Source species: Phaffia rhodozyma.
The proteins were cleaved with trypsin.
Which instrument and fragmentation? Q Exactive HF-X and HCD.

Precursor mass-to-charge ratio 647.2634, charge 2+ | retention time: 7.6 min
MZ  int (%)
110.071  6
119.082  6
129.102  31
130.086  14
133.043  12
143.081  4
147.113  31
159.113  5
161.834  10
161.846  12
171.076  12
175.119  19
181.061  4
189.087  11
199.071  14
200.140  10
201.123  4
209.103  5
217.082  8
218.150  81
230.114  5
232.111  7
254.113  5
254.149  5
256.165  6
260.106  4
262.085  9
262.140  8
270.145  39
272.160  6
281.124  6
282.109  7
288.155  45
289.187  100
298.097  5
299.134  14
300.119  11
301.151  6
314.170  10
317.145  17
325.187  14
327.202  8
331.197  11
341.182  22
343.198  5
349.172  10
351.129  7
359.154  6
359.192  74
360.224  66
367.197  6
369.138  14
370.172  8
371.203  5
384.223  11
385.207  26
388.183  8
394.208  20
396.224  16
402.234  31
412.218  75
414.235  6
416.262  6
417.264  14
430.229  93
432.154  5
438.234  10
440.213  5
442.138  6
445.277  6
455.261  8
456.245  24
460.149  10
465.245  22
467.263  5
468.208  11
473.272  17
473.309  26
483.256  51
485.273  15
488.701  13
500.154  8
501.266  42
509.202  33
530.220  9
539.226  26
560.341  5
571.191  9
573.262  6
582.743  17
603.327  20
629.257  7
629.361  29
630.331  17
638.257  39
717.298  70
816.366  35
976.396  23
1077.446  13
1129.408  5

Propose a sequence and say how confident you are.
ESTC(cam)VAHC(cam)SDK [confident, 99%]

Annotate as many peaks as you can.
- 110.07: immonium H
- 129.10: y1-H2O
- 130.09: y1-NH3
- 133.04: immonium C(cam)
- 147.11: y1
- 189.09: a2
- 199.07: b2-H2O
- 217.08: b2
- 262.14: y2
- 300.12: b3-H2O
- 349.17: y3
- 359.15: y6++
- 460.15: b4-H2O
- 488.70: y8++
- 500.15: int(HC(cam)SD)
- 509.20: y4
- 530.22: y9-H2O++
- 539.23: y9++
- 582.74: y10++
- 638.26: precursor-H2O++
- 717.30: y6
- 816.37: y7
- 976.40: y8
- 1077.45: y9
- 1129.41: b10-H2O